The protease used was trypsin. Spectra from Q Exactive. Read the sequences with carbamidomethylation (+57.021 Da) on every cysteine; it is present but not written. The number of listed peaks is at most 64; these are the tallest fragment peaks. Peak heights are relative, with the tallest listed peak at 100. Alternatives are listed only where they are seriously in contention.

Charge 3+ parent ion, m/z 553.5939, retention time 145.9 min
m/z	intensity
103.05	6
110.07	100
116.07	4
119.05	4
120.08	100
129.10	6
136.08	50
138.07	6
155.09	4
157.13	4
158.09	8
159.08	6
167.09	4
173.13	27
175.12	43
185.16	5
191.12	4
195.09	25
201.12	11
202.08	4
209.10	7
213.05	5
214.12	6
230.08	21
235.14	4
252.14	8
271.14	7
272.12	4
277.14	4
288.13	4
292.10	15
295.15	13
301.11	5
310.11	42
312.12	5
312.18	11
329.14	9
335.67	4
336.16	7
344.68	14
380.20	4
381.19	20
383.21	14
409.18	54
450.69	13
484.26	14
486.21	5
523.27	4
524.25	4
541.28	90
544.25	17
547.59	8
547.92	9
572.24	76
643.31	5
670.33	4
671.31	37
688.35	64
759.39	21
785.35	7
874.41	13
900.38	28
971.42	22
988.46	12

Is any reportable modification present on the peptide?
The answer is no.

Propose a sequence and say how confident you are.
HGDVYVNDAFGTAHR (99%)

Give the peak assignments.
immonium H (110.07), immonium F (120.08), immonium Y (136.08), y1-17 (158.09), int GT (159.08), a2 (167.09), y1 (175.12), b2 (195.09), int ND-28 (202.08), int AH (209.10), int VN (214.12), int ND (230.08), y5(2+) (271.14), int GDV (272.12), b3-18 (292.10), y2-17 (295.15), int NDA (301.11), b3 (310.11), y2 (312.18), int VND (329.14), y6-18(2+) (335.67), b6(2+) (336.16), y6(2+) (344.68), y7(2+) (380.20), a4 (381.19), y3 (383.21), b4 (409.18), b8(2+) (450.69), y4 (484.26), b9(2+) (486.21), y5-18 (523.27), y5-17 (524.25), y5 (541.28), a5 (544.25), precursor-18(3+) (547.59), precursor-17(3+) (547.92), b5 (572.24), a6 (643.31), y6-18 (670.33), b6 (671.31), y6 (688.35), y7 (759.39), b7 (785.35), y8 (874.41), b8 (900.38), b9 (971.42), y9 (988.46)

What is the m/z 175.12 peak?
m/z 175.12 is identified as y1, representing the last residue (R), charge 1+.